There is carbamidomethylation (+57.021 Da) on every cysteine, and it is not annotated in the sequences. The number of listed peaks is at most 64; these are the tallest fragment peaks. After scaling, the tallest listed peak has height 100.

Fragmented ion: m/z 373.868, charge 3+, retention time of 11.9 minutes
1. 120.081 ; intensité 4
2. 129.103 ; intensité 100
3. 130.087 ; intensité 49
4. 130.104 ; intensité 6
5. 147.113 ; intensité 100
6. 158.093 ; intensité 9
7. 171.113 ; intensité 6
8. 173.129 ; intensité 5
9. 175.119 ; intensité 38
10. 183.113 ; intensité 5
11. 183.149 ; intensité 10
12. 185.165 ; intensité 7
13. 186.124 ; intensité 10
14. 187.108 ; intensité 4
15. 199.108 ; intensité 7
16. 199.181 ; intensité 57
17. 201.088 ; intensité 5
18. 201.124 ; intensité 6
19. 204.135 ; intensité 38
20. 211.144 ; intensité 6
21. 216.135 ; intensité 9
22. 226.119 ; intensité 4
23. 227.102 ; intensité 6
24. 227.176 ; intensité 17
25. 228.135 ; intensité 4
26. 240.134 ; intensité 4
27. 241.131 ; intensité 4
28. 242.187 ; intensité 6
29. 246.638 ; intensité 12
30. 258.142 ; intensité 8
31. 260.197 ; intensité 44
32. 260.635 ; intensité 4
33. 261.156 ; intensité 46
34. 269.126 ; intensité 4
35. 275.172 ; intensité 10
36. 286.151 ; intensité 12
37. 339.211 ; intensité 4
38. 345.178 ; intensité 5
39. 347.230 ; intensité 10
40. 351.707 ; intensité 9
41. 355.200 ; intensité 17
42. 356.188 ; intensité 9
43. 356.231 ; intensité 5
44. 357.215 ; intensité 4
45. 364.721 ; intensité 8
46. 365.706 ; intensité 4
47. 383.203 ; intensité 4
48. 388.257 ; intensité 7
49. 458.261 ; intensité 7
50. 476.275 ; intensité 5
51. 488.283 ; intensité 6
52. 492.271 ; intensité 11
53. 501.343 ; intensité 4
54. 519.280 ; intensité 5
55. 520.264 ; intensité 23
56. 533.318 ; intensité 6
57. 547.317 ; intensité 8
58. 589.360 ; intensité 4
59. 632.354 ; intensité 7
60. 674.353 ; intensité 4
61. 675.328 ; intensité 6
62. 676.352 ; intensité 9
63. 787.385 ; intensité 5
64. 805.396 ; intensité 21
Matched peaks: 129.10 y1-H2O | 130.09 y1-NH3 | 130.10 y1-H2O M+1 | 147.11 y1 | 187.11 b2 | 242.19 y2-H2O | 260.20 y2 | 345.18 internal SKE | 347.23 y3 | 458.26 y4-H2O | 476.28 y4 | 676.35 y6 | 787.39 y7-H2O | 805.40 y7
Sequence: VSKEEAESIK
Posterior probability: 99%
Modified residues: none | Formula: C47H82N12O19 | Theoretical neutral mass: 1118.5819 Da | Explained intensity: 42% | Backbone bonds with an ion: 7 of 9 | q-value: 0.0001 | Neutral mass: 1118.582 Da | Residues the ladder does not order: V1-S2, E5-A6

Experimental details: The sample material stems from Moorella thermoacetica ATCC 39073. Recorded for this sample: strain: ATCC 39073. The protease used was trypsin. Acquisition: HCD on Orbitrap Fusion Lumos.